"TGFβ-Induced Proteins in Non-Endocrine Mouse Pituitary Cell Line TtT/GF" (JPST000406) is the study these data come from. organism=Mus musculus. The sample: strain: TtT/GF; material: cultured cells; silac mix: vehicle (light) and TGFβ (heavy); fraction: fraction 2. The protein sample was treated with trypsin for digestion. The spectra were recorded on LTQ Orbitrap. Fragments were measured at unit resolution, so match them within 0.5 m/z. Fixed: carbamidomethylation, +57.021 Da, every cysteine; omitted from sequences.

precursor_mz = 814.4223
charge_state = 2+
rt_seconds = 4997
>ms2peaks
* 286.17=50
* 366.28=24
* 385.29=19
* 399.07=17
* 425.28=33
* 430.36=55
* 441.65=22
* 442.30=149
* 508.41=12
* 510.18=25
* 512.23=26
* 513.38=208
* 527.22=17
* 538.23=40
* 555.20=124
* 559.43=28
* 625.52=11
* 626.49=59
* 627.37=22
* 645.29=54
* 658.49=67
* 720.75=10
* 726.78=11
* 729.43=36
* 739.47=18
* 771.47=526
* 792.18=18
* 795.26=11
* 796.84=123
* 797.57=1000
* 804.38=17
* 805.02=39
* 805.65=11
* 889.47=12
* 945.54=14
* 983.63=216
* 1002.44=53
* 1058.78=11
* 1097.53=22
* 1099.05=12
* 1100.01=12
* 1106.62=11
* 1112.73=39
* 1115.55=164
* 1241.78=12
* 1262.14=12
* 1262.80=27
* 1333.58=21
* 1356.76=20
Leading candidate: AVTDEEPFLIFANR[Label:13C(6)] 99%
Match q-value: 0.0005; Organism: Mus musculus; Precursor neutral mass: 1626.830 Da; Stretches of unproven order: A1-V2, T3-E5, P7-F8, N13-R14
Identified fragments: 366.28 y(3) | 513.38 y(4) | 626.49 y(5) | 645.29 b(6) | 729.43 y(12)++ | 739.47 y(6) | 889.47 b(8) | 983.63 y(8) | 1002.44 b(9) | 1097.53 b(10)-H2O | 1112.73 y(9) | 1115.55 b(10) | 1262.80 b(11) | 1333.58 b(12)